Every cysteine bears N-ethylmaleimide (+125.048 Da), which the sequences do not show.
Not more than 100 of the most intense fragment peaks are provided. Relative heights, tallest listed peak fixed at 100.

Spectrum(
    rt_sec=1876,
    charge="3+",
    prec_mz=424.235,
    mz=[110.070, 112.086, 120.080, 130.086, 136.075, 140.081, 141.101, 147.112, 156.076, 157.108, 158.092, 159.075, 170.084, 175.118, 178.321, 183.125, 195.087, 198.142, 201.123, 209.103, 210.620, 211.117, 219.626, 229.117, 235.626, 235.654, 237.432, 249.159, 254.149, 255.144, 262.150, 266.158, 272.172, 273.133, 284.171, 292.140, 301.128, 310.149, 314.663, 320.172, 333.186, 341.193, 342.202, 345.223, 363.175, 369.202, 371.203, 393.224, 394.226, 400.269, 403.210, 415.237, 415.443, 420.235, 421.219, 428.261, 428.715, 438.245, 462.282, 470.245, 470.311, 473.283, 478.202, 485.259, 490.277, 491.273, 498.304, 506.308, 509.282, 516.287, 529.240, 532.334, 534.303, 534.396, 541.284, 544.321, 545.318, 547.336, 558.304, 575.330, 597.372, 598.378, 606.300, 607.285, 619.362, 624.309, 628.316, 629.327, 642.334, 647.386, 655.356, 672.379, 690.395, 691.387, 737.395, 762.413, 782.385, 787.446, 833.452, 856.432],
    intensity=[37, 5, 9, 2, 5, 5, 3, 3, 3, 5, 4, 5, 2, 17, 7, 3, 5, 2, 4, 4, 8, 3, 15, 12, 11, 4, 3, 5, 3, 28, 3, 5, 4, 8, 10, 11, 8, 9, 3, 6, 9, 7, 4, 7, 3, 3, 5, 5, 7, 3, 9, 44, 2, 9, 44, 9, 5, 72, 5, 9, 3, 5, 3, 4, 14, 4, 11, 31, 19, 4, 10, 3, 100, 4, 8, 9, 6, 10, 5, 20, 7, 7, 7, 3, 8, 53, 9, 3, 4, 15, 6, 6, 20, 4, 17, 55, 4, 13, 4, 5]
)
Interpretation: RYTILDAPGHK
Confidence: 98%
Formula: C57H91N17O16
Bond coverage: 9 of 10
Neutral mass: 1269.683 Da
Annotated peaks:
110.070: imm(H)
112.086: imm(R-17)
130.086: y1-17
136.075: imm(Y)
147.112: y1
195.087: internal GH
201.123: internal LD-28
219.626: y4^2+
229.117: internal LD
255.144: y5^2+
266.158: y2-18
284.171: y2
292.140: internal PGH
320.172: b2
341.193: y3
342.202: internal ILD
363.175: internal APGH
369.202: y7^2+
393.224: a3
403.210: b3-18
420.235: y4-18
421.219: b3
438.245: y4
485.259: b9-18^2+
506.308: a4
509.282: y5
516.287: b4-18
534.303: b4
606.300: y6-18
607.285: y6-17
624.309: y6
647.386: b5
737.395: y7
762.413: b6
833.452: b7
Looks chimeric with: HYLDISAHASR, 3+, precursor 423.88. Ions: y1 175.118, y2 262.150, b2 301.128, y3 333.186, y4 470.245, b4 529.240, y5 541.284, y6 628.316, y8 856.432

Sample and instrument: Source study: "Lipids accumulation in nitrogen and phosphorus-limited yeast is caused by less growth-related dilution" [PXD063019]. Species listed for the study: Yarrowia lipolytica and Rhodotorula toruloides. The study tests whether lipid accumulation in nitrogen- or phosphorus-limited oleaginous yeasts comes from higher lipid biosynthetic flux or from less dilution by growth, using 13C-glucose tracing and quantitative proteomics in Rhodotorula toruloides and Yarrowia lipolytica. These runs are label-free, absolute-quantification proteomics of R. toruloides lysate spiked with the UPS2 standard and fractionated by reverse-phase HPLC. Recorded for this sample: strain: IFO0880; material: cells; method: label-free data-dependent acquisition, Orbitrap Fusion Lumos. Digestion: trypsin. Tandem mass spectra were obtained by HCD.